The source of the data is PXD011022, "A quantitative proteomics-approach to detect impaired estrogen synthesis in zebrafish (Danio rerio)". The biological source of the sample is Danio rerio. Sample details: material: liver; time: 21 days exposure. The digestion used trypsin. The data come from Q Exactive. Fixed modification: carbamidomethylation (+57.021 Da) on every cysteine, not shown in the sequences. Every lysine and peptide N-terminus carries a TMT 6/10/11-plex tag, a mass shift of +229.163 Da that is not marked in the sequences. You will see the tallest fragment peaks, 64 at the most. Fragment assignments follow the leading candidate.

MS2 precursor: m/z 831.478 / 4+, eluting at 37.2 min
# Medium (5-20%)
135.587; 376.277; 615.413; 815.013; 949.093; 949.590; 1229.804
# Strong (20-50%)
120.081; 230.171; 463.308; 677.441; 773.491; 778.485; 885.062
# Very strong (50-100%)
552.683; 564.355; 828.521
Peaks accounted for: 376.277 y1 +K; 463.308 y2 +S; 564.355 y3 +T; 677.441 y4 +I; 778.485 y5 +T; 773.491 b3 +AKD; 615.413 b5(2+) +VK; 828.521 b9(2+); 552.683 b9(3+); 885.062 b10(2+) +I; 949.093 b11(2+) +Q; 120.081 imm. F; 230.171 intact tag; 949.590 b11(2+) M+1
Best match: AKDVKPVTEIQQNGSDFTITSK (0.90)
Calculated monoisotopic mass: 3321.8955 Da
Matched intensity: 95%
Cleavages seen: 10 of 21
Protein match: Fatty acid-binding protein 10-A, liver basic (fabp10a, Q9I8L5)
Location: 32-53
Taxon: Danio rerio
Order taken from the database: A1-D3, V4-K5, P6-E9, Q12-F17